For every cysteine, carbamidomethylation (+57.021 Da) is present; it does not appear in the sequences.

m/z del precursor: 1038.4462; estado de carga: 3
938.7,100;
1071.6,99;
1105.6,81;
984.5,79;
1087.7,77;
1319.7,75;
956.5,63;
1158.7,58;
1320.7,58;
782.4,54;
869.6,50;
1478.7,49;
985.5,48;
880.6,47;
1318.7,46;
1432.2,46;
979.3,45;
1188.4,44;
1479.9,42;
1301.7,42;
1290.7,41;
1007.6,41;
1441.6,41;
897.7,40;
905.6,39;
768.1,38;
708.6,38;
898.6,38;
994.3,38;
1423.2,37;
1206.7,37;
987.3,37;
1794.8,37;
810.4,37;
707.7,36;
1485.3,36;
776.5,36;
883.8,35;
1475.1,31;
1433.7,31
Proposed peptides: unidentified
Neutral mass: 3112.317 Da

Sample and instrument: Biological source: Homo sapiens. Experimental condition: strain: MDA-MB-231; material: cells; extract: avidin pulldown of biotinylated proteins. Protein digestion was performed with trypsin. The mass spectrometer used for acquisition was LTQ Orbitrap Velos. Fragments were measured at unit resolution, so match them within 0.5 m/z.